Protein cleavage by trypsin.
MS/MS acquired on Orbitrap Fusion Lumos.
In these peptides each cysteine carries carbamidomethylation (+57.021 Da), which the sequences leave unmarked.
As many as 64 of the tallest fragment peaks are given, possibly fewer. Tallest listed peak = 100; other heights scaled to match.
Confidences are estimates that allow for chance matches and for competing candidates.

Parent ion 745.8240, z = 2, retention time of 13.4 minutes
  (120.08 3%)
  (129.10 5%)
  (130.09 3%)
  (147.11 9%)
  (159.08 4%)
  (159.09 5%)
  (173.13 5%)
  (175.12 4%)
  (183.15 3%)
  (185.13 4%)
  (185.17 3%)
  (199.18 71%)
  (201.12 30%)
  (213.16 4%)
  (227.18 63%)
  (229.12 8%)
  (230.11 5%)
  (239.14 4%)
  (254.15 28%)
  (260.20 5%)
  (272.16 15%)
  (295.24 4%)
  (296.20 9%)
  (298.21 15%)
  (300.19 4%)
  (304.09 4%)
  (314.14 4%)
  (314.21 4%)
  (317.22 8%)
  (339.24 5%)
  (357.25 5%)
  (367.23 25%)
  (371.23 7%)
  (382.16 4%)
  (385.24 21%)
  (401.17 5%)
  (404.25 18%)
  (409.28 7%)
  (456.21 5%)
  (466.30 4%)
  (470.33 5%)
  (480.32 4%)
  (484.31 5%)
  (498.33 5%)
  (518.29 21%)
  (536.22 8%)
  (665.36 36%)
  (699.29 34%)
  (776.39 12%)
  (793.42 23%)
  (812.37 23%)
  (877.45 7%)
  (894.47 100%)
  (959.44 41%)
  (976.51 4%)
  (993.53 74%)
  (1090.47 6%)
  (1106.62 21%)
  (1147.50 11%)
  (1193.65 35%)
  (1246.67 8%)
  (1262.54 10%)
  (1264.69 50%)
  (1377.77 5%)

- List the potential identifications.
  1. DLDGMFIYNCSR (prob. 99%)

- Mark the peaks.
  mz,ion
120.08,imm(F)
175.12,y1+
201.12,a2+
229.12,b2+
401.17,b4+
536.22,y4+
699.29,y5+
812.37,y6+
959.44,y7+
1090.47,y8+
1147.50,y9+
1262.54,y10+
Likely co-fragmented peptide: ILASLVTQFNSGLK [z=2] - y1+ 147.11, b2+ 227.18, y2+ 260.20, b3+ 298.21, y3+ 317.22, b4+ 385.24, y4+ 404.25, b5+ 498.33, y5+ 518.29, y6+ 665.36, y7+ 793.42, y8+ 894.47, y9+ 993.53, y10+ 1106.62, y11+ 1193.65, y12+ 1264.69, y13+ 1377.77